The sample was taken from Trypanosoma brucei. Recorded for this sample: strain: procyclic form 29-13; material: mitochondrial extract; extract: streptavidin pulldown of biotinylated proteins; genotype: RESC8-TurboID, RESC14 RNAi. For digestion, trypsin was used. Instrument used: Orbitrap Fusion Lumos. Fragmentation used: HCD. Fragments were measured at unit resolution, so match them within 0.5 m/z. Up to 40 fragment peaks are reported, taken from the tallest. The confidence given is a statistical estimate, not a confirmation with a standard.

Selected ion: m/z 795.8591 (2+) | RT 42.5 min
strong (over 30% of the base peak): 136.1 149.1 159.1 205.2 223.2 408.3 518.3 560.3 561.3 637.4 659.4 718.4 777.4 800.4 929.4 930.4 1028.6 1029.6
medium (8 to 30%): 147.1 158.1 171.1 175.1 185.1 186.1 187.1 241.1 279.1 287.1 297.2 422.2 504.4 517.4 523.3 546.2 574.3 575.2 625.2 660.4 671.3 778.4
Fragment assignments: 147.1 is y1; 408.3 is y3; 523.3 is y4; 637.4 is y5; 800.4 is y6; 929.4 is y7; 1028.6 is y8; 171.1 is b2; 546.2 is b5-NH3; 136.1 is immonium Y; 930.4 is y7 iso1; 1029.6 is y8 iso1
Suggested sequence: IGDNYVEYNDNFK, very strong, 99%
Modified residues: none
Elemental formula: C71H99N17O25
Error: +2.4 ppm
Matched intensity: 37%
Bond coverage: 8 of 12
Protein match: Dynein heavy chain, putative (Tb08.28L1.260, Q57YY8)
Position in protein: 3696-3708
Species: Trypanosoma brucei
Measured neutral mass: 1589.704 Da
Order taken from the database: I1-G2, D3-Y5, N11-F12